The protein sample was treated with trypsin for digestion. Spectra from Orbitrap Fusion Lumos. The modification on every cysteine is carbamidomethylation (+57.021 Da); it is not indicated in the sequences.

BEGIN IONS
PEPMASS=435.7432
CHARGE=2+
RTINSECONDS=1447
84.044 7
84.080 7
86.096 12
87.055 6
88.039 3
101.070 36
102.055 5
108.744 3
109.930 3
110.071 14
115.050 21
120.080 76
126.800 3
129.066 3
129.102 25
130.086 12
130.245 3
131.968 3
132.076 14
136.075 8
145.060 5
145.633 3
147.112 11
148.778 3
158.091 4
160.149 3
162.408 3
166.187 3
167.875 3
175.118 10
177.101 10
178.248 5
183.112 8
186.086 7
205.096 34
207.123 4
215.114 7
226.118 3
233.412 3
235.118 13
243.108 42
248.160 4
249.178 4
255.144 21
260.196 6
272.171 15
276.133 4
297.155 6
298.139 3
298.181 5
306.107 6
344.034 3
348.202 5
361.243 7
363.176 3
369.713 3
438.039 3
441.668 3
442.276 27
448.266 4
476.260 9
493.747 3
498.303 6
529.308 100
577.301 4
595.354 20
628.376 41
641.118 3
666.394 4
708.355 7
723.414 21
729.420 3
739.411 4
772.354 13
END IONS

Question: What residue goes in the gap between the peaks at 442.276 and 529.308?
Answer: The match is serine (S): gap 87.032, residue mass 87.032.

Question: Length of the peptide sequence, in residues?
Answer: Its length is 9 residues.

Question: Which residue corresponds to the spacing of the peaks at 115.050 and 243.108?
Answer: The interval measures 128.058 and matches glutamine (Q), residue mass 128.059.

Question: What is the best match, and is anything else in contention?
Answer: GGQVSGLPR (confident, 99%)

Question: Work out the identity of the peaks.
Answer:
175.118,y1
272.171,y2
442.276,y4
529.308,y5
628.376,y6
115.050,b2
243.108,b3
158.091,y1-NH3
255.144,y2-NH3
739.411,y7-NH3
369.713,y7-H2O 2+
87.055,a2
215.114,a3
84.044,immonium Q-NH3
86.096,immonium L/I
101.070,immonium Q

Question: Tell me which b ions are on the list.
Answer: b2 and b3.